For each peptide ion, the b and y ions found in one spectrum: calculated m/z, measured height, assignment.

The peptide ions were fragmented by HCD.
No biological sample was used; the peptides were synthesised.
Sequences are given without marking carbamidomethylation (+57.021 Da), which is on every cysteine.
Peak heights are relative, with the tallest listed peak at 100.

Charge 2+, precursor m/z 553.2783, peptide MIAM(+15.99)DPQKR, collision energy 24
175.119 [14] [y1]
245.132 [40] [b2]
395.697 [15] [y6²⁺]
431.216 [100] [y7²⁺]
487.758 [15] [y8²⁺]
528.325 [79] [y4]
578.231 [19] [b5]
790.388 [14] [y6]
861.425 [81] [y7]

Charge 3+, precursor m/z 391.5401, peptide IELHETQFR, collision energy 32
175.119 [17] [y1]
243.134 [6] [b2]
247.142 [1] [b4²⁺]
322.187 [9] [y2]
362.187 [20] [b6²⁺]
409.201 [100] [y6²⁺]
450.246 [11] [y3]
465.743 [8] [y7²⁺]
493.277 [1] [b4]
530.265 [4] [y8²⁺]
551.294 [59] [y4]
622.320 [1] [b5]
680.336 [94] [y5]
817.395 [25] [y6]

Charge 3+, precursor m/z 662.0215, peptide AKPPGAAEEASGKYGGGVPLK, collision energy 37
147.113 [34] [y1]
200.139 [14] [b2]
260.197 [14] [y2]
297.192 [3] [b3]
357.250 [100] [y3]
395.727 [1] [y8²⁺]
451.266 [1] [b5]
456.318 [3] [y4]
459.774 [3] [y9²⁺]
488.285 [3] [y10²⁺]
505.251 [1] [b11²⁺]
513.340 [2] [y5]
531.801 [3] [y11²⁺]
567.319 [4] [y12²⁺]
570.361 [5] [y6]
627.382 [24] [y7]
631.841 [2] [y13²⁺]
696.362 [4] [y14²⁺]
731.880 [3] [y15²⁺]
767.399 [3] [y16²⁺]
790.446 [26] [y8]
795.910 [10] [y17²⁺]
844.436 [25] [y18²⁺]
851.426 [1] [b9]
892.963 [19] [y19²⁺]
918.541 [2] [y9]
975.562 [5] [y10]
1062.594 [6] [y11]
1133.631 [5] [y12]
1262.674 [4] [y13]
1391.717 [2] [y14]
1462.754 [2] [y15]

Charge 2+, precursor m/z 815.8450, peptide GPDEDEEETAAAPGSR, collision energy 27
270.108 [19] [b3]
399.151 [12] [b4]
416.225 [100] [y4]
487.262 [45] [y5]
558.299 [28] [y6]
629.337 [22] [y7]
643.221 [9] [b6]
730.384 [30] [y8]
772.263 [13] [b7]
859.427 [38] [y9]
988.469 [47] [y10]
1117.512 [25] [y11]
1144.428 [14] [b11]
1215.465 [15] [b12]
1232.539 [36] [y12]
1361.582 [10] [y13]

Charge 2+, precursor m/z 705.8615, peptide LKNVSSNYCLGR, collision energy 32
175.119 [12] [y1]
232.140 [6] [y2]
242.186 [27] [b2]
345.224 [4] [y3]
356.229 [20] [b3]
455.298 [7] [b4]
505.255 [7] [y4]
542.330 [3] [b5]
649.320 [25] [y11²⁺]
668.318 [8] [y5]
782.361 [8] [y6]
869.393 [26] [y7]
956.425 [94] [y8]
1055.494 [36] [y9]
1169.537 [100] [y10]